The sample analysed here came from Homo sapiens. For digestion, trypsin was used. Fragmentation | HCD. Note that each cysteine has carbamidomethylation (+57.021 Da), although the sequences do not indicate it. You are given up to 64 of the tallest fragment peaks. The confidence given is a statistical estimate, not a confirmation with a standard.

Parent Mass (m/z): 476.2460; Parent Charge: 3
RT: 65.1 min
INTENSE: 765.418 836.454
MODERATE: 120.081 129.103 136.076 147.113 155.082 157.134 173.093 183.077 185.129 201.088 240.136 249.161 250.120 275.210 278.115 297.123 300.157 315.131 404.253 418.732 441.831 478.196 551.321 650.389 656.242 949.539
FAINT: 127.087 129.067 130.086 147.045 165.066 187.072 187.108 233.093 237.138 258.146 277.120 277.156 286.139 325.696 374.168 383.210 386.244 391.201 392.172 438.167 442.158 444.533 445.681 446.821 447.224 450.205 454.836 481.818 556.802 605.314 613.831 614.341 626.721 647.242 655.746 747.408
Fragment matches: 147.113 (y1) | 275.210 (y2) | 404.253 (y3) | 551.321 (y4) | 650.389 (y5) | 325.696 (y5²⁺) | 765.418 (y6) | 383.210 (y6²⁺) | 836.454 (y7) | 418.732 (y7²⁺) | 949.539 (y8) | 556.802 (y9²⁺) | 613.831 (y10²⁺) | 201.088 (b2) | 315.131 (b3) | 478.196 (b4) | 129.103 (y1-H2O) | 130.086 (y1-NH3) | 386.244 (y3-H2O) | 747.408 (y6-H2O) | 605.314 (y10-NH3²⁺) | 183.077 (b2-H2O) | 297.123 (b3-H2O) | 173.093 (a2) | 157.134 (LA-CO internal) | 185.129 (LA internal) | 187.072 (AD internal) | 240.136 (EK-H2O internal) | 249.161 (YL-CO internal) | 250.120 (NY-CO internal) | 258.146 (EK internal) | 277.120 (FE internal) | 277.156 (YL internal) | 278.115 (NY internal) | 286.139 (ADV internal) | 300.157 (LAD internal) | 391.201 (NYL internal) | 120.081 (immonium F) | 136.076 (immonium Y)
Match: [+42.0106]-GTNYLADVFEKK
Estimated confidence: 0.99
Other candidates: -
Modified residues: acetylation on the N-terminus | Taxon: Homo sapiens | Observed mass: 1425.716 Da